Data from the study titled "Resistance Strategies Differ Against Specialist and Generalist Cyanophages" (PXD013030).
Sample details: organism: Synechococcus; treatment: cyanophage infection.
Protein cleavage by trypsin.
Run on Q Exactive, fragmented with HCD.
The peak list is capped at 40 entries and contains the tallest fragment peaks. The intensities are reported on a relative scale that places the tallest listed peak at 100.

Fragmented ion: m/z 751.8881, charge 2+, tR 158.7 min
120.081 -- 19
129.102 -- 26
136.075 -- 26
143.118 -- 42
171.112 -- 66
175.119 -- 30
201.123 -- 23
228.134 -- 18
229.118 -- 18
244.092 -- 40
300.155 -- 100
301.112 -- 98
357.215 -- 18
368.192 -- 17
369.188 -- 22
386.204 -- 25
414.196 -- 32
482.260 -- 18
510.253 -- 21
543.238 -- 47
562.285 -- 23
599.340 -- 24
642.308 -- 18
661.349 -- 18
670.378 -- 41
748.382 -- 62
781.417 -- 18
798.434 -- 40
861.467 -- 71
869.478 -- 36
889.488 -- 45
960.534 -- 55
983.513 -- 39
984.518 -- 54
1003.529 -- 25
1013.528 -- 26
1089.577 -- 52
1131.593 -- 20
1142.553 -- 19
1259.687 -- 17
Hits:
1. [Carbamidomethyl]-ADGLEVLSVADASAK: 70%
2. anything else: 30%
Labelled peaks: 300.16 (internal-GLE), 301.11 (b3), 861.47 (y9), 748.38 (y8), 960.53 (y10), 1089.58 (y11), 543.24 (b5), 244.09 (b2), 414.20 (b4), 129.10 (y1-H2O), 386.20 (a4), 201.12 (y2-NH3), 562.29 (y6), 642.31 (b6), 661.35 (y7), 1259.69 (y13)